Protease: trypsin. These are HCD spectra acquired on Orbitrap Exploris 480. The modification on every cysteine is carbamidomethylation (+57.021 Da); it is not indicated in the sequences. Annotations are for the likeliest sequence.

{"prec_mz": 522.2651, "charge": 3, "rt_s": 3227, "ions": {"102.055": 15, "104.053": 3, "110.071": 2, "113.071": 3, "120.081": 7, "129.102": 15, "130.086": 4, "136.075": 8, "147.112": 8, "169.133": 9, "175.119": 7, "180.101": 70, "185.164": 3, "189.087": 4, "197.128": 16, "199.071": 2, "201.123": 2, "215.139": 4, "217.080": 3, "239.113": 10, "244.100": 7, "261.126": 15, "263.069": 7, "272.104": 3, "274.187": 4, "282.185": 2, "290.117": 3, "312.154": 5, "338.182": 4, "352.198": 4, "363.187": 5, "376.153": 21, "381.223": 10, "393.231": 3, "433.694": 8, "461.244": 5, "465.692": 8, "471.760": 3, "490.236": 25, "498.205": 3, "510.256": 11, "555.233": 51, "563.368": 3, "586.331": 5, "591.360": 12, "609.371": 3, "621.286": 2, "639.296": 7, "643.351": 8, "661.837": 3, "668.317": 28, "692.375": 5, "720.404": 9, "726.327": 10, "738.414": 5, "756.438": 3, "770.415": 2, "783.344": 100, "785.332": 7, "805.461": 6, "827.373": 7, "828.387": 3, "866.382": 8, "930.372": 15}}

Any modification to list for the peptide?
No, nothing to report.

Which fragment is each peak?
{"y1+ +K": 147.112, "y3+ +SE": 363.187, "y4+ +F": 510.256, "y5+ +E": 639.296, "y6+ +S": 726.327, "y7+ +T": 827.373, "y11++": 661.837, "b5+": 609.371, "b6+ +E": 738.414, "y1-H2O+": 129.102, "y1-NH3+": 130.086, "y5-H2O+": 621.286, "b3-H2O+": 381.223, "b5-H2O+": 591.360, "b6-H2O+": 720.404, "a1+": 102.055, "a2+": 215.139, "F immonium": 120.081}

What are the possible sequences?
EIRPLETSEFSEK, almost certain, 99%
Likely co-fragmented peptide: LM[Oxidation]DIGCYR [z=2] - y1+ 175.119, b2+ 261.126, y2+ 338.182, b3+ 376.153, y4+ 555.233, y5+ 668.317, y6+ 783.344